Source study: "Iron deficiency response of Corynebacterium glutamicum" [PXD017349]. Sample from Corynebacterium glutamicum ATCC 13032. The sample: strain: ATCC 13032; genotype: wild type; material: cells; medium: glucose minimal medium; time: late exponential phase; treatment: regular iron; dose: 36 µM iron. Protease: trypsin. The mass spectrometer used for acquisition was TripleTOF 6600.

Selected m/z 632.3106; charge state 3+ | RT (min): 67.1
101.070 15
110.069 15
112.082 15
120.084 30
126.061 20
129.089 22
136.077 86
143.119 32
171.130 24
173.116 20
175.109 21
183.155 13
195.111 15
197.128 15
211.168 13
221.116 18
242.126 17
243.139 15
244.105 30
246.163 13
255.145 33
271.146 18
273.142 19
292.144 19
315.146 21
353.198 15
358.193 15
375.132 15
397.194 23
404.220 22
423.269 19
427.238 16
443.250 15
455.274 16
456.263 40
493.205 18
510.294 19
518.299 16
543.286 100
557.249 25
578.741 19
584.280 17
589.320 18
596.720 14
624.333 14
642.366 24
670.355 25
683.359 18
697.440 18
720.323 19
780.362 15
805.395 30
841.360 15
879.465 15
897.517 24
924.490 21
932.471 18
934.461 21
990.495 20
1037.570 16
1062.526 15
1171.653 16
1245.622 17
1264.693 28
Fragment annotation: 456.263: y4; 543.286: y5 +S; 642.366: y6 +V; 934.461: y8 +EY; 1062.526: y10 +GA; 557.249: b5; 255.145: y2-NH3; 101.070: imm Q; 136.077: imm Y
Candidate sequences: {"DQALELYGAEYVSPSPR": "90%"}
PTMs: none
Formula: C84H127N21O29
Calculated monoisotopic mass: 1893.9109 Da
Matched intensity: 26%
Cleavages seen: 6 of 16
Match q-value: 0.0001
Stretches of unproven order: D1-E5, L6-Y7, G8-A9, E10-Y11, P14-R17